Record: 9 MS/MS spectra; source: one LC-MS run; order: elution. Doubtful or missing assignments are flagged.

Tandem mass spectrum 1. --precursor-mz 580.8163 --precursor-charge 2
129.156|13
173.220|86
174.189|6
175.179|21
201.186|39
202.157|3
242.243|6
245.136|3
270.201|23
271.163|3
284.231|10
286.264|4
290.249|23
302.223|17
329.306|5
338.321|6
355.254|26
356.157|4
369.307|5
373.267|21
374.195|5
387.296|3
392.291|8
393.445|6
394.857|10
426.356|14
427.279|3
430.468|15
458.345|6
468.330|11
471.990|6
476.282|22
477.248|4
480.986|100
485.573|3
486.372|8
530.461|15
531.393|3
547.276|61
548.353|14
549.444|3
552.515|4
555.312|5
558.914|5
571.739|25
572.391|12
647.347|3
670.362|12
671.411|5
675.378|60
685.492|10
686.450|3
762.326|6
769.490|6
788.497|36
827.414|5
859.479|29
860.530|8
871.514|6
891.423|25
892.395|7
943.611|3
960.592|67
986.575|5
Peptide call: TVTALKAGEDR
Confidence: 0.60
Ion assignments: 859.479 = y8

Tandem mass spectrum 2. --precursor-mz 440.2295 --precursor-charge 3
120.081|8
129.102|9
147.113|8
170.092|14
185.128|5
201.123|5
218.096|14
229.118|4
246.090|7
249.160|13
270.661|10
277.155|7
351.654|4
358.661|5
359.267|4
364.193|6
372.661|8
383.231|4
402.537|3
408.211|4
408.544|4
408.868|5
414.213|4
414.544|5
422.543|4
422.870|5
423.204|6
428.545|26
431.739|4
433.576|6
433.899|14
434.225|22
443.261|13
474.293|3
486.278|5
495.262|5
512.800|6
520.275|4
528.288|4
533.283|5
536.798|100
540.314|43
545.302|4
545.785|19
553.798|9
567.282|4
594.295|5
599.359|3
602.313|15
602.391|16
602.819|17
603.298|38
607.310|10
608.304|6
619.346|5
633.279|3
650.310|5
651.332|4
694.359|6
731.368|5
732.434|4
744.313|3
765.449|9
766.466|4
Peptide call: IDTHAIDKYSR
Confidence: 0.90
Mods: none | Bonds covered: 4 of 10
Ion assignments: 201.123 = a2; 229.118 = b2; 277.155 = y4++; 364.193 = y9+++; 402.537 = y10+++; 434.225 = parent-H2O+++; 495.262 = y8++; 545.785 = y9++; 594.295 = y10-H2O++; 603.298 = y10++

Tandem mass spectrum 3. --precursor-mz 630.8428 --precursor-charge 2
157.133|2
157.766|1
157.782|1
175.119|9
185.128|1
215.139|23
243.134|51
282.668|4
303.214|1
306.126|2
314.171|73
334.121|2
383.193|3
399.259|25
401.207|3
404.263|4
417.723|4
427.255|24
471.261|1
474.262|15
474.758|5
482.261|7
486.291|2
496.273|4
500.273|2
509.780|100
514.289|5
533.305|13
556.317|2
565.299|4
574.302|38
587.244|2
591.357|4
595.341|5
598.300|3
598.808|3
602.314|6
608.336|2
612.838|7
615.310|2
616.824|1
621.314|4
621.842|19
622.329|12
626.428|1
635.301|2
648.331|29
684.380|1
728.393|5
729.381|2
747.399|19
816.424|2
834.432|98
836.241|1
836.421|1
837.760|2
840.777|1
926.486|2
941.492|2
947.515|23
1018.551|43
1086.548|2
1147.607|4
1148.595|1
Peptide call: IEAISVDETKR
Confidence: 0.99
Mods: none | Bonds covered: 10 of 10
Ion assignments: 157.133 = int. AI-CO; 175.119 = y1; 185.128 = int. AI; 215.139 = a2; 243.134 = b2; 303.214 = y2; 314.171 = b3; 399.259 = a4; 404.263 = y3; 417.723 = y7++; 427.255 = b4; 474.262 = y8++; 486.291 = a5; 496.273 = b5-H2O; 509.780 = y9++; 514.289 = b5; 533.305 = y4; 565.299 = y10-H2O++; 574.302 = y10++; 595.341 = b6-H2O; 621.842 = parent-H2O++; 622.329 = parent-NH3++; 648.331 = y5; 747.399 = y6; 816.424 = y7-H2O; 834.432 = y7; 947.515 = y8; 1018.551 = y9; 1147.607 = y10

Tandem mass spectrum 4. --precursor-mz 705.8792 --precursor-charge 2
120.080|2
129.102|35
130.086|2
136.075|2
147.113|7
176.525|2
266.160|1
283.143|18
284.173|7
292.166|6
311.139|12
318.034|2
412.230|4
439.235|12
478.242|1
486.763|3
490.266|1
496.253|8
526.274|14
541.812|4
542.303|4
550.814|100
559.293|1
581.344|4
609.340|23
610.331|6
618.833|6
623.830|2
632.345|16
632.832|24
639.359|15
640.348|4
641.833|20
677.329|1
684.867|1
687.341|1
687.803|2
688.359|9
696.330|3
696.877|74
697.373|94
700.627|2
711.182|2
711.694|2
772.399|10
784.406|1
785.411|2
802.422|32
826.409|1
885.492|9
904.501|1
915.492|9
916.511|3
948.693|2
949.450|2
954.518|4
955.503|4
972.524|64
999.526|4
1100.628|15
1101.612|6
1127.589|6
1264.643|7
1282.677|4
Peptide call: FYKGLYLNQHK
Confidence: 0.99
Mods: none | Bonds covered: 10 of 10
Ion assignments: 120.080 = immonium F; 129.102 = y1-H2O; 130.086 = y1-NH3; 136.075 = immonium Y; 147.113 = y1; 266.160 = y2-H2O; 283.143 = a2; 284.173 = y2; 292.166 = int. YK; 311.139 = b2; 412.230 = y3; 439.235 = b3; 478.242 = b4-H2O; 486.763 = y8++; 496.253 = b4; 526.274 = y4; 542.303 = y9-NH3++; 550.814 = y9++; 581.344 = a5; 609.340 = b5; 623.830 = b10-H2O++; 632.345 = y10++; 632.832 = b10++; 639.359 = y5; 696.877 = parent-H2O++; 697.373 = parent-NH3++; 772.399 = b6; 802.422 = y6; 885.492 = b7; 915.492 = y7; 955.503 = y8-NH3; 972.524 = y8; 999.526 = b8; 1100.628 = y9; 1127.589 = b9; 1264.643 = b10

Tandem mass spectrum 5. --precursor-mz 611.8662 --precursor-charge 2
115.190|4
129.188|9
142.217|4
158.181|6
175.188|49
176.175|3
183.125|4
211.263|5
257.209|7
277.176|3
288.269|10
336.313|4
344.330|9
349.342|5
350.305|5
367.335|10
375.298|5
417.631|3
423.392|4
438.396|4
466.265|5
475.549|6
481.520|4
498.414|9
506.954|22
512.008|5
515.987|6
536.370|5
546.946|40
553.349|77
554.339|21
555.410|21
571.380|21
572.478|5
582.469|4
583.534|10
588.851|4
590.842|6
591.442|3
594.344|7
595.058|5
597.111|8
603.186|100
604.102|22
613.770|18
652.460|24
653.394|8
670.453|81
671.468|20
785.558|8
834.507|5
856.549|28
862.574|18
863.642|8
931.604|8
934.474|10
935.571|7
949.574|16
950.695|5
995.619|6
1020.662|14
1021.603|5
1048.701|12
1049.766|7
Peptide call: LPRADVPLSVR
Confidence: 0.60
Ion assignments: 277.176 = y5-H2O++; 466.265 = b9-H2O++; 553.349 = y5-H2O; 554.339 = y5-NH3; 653.394 = y6-NH3

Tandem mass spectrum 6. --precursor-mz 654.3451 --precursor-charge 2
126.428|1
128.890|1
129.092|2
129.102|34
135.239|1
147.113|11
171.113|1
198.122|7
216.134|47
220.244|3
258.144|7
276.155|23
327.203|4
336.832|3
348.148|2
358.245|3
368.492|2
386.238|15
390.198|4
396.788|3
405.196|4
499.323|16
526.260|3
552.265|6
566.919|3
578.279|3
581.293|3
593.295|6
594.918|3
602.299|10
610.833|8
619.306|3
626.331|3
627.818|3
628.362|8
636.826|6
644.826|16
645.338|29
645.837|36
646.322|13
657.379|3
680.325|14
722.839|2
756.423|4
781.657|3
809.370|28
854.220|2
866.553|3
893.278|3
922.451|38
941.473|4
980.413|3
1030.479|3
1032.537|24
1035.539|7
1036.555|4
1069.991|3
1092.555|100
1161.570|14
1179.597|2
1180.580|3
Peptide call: SKGLLEQFEEK
Confidence: 0.99
Mods: none | Bonds covered: 10 of 10
Ion assignments: 129.102 = y1-H2O; 147.113 = y1; 171.113 = int. GL; 198.122 = b2-H2O; 216.134 = b2; 258.144 = y2-H2O; 276.155 = y2; 358.245 = a4; 386.238 = b4; 405.196 = y3; 499.323 = b5; 552.265 = y4; 581.293 = b10++; 610.833 = y10++; 628.362 = b6; 645.338 = parent-H2O++; 645.837 = parent-NH3++; 680.325 = y5; 756.423 = b7; 809.370 = y6; 922.451 = y7; 1032.537 = b9; 1035.539 = y8; 1092.555 = y9; 1161.570 = b10

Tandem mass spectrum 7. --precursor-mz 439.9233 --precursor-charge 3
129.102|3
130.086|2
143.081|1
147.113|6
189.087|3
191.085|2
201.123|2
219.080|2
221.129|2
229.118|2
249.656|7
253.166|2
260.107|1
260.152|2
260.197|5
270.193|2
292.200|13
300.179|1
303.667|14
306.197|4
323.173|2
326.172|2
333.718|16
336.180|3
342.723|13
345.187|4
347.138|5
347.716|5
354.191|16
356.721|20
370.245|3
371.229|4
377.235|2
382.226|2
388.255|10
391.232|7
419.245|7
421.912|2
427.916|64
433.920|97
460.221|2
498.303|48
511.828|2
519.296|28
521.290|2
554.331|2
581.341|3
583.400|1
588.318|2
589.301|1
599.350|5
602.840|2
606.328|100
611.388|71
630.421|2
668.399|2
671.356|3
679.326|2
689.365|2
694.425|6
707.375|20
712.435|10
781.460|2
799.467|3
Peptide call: IRIDLTSMQIK
Confidence: 0.99
Mods: none | Bonds covered: 9 of 10
Ion assignments: 129.102 = y1-H2O; 130.086 = y1-NH3; 147.113 = y1; 189.087 = int. TS; 191.085 = int. SM-CO; 201.123 = int. ID-CO; 219.080 = int. SM; 229.118 = int. ID; 249.656 = b4++; 253.166 = b2-NH3; 260.107 = int. MQ; 260.152 = y4++; 260.197 = y2; 270.193 = b2; 303.667 = y5++; 306.197 = b5++; 345.187 = y6-H2O++; 347.138 = int. SMQ; 347.716 = b6-H2O++; 354.191 = y6++; 356.721 = b6++; 370.245 = y3-H2O; 371.229 = y3-NH3; 388.255 = y3; 391.232 = b7-H2O++; 433.920 = parent-H2O+++; 460.221 = int. SMQI; 498.303 = b4; 519.296 = y4; 588.318 = y5-H2O; 589.301 = y5-NH3; 602.840 = y10++; 606.328 = y5; 611.388 = b5; 689.365 = y6-H2O; 694.425 = b6-H2O; 707.375 = y6; 712.435 = b6; 781.460 = b7-H2O; 799.467 = b7

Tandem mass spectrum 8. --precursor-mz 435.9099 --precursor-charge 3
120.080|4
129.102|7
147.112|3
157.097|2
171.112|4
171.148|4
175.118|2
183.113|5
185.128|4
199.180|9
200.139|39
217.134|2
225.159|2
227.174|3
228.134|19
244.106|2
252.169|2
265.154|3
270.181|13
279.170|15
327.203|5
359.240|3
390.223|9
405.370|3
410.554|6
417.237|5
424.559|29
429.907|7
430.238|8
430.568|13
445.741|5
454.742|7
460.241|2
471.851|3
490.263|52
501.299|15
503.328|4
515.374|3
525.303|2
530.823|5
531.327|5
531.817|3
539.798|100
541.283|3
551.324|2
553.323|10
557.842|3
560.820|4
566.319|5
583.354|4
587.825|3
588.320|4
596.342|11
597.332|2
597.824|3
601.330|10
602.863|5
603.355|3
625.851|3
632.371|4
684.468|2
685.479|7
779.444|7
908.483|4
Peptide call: NLVAEFESRLK
Confidence: 0.99
Mods: none | Bonds covered: 8 of 10
Ion assignments: 120.080 = immonium F; 129.102 = y1-H2O; 147.112 = y1; 171.112 = int. VA; 200.139 = a2; 228.134 = b2; 252.169 = y4++; 327.203 = b3; 390.223 = y6++; 429.907 = parent-H2O+++; 430.238 = parent-NH3+++; 430.568 = parent-NH3+++ iso1; 445.741 = y7-H2O++; 454.742 = y7++; 490.263 = y8++; 503.328 = y4; 539.798 = y9++; 587.825 = y10-NH3++; 596.342 = y10++; 632.371 = y5; 779.444 = y6; 908.483 = y7

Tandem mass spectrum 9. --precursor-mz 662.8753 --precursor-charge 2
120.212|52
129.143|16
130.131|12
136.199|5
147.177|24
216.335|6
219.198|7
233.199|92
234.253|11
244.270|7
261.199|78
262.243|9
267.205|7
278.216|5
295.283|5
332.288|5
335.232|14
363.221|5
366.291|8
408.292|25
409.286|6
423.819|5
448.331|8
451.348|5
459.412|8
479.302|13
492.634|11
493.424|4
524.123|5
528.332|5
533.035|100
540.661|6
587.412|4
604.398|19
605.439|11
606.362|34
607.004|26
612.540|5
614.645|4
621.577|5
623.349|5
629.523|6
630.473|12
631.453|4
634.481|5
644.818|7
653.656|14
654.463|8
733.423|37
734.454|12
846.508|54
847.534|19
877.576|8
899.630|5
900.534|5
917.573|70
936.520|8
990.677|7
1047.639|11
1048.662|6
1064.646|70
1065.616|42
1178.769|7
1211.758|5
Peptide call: LFFALERIGMK
Confidence: 0.60
Ion assignments: -

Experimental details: Experimental condition: run type: standard. How were the ions fragmented? By HCD. The sample consists of synthetic peptides.